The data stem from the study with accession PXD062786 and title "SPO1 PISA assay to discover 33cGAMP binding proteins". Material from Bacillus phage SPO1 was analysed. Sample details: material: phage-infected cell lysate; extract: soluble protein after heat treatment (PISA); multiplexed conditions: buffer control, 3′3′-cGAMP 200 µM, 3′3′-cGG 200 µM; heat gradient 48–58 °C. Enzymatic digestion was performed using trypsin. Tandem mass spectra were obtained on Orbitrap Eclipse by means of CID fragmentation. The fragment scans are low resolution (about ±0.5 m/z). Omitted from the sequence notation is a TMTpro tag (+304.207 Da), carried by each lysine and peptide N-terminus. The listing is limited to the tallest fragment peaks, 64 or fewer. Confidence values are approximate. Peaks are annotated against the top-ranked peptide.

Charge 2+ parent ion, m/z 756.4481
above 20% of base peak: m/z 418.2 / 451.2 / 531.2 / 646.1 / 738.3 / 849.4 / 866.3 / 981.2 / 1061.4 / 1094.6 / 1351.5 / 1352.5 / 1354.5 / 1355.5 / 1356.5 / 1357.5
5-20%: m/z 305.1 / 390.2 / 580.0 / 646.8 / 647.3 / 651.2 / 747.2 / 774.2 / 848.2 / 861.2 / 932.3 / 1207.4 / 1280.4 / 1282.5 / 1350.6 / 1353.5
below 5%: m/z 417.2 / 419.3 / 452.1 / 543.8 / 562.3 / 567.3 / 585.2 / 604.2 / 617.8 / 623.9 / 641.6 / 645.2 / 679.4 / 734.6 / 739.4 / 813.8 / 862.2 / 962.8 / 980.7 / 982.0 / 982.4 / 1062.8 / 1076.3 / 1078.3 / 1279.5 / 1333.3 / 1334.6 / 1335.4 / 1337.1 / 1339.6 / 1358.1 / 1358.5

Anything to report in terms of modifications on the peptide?
None to report.

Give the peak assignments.
y1 +K 451.2
y2 +E 580.0
y3 +A 651.2
y4 +S 738.3
y5 +Q 866.3
y6 +D 981.2
y7 +L 1094.6
b1 +I 418.2
b2 +L 531.2
b3 +D 646.1
b4 +Q 774.2
b5 +S 861.2
b6 +A 932.3
b7 +E 1061.4
y5-H2O 848.2
y5-NH3 849.4
y7-H2O 1076.3
a1 390.2
precursor-H2O++ 747.2
b1 iso1 419.3
y1 iso1 452.1
y4 iso1 739.4
b5 iso1 862.2

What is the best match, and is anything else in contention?
ILDQSAEK [0.99]

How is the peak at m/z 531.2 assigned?
The peak at m/z 531.2 comes from b2, that is, the first 2 residues (IL), charge 1+.